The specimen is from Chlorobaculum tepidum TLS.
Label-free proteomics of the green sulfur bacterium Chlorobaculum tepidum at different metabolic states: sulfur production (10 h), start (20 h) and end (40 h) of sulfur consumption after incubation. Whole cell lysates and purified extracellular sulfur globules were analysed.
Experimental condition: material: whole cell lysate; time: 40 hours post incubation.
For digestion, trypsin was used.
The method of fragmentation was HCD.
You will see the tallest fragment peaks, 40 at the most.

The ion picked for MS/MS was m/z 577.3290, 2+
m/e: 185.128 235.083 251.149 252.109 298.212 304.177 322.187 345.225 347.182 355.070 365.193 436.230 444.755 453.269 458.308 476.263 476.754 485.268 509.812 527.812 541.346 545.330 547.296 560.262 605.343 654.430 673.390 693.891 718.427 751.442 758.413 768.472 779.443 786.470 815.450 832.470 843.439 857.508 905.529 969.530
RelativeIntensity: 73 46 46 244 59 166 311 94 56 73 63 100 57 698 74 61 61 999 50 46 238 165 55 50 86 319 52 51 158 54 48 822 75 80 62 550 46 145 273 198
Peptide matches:
  AIHNIM(+15.99)LGLR [0.99]
PTMs: oxidation on M6
Chemical formula: C50H88N16O13S
Error: -0.3 ppm
Explained intensity: 84%
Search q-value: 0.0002
From protein: Hemagglutinin-related protein (CT0068, Q8KGA0)
Residues: 197-206
Peptide ends: one end was not made by the enzyme
Order not fixed by the main ion series: A1-I2, G8-R10
Fragment matches: 485.268 [y8^2+]; 768.472 [y7-64]; 453.269 [y8-64^2+]; 832.470 [y7]; 654.430 [y6-64]; 322.187 [b3]; 905.529 [y8-64]; 252.109 [internal HN]; 541.346 [y5-64]; 969.530 [y8]; 304.177 [b3-18]; 545.330 [prec-64^2+]; 718.427 [y6]; 436.230 [b4]; 345.225 [y3]; 605.343 [y5]; 458.308 [y4]; 185.128 [b2]; 365.193 [internal IHN]; 815.450 [y7-17]; 476.754 [y8-17^2+]; 251.149 [internal IH]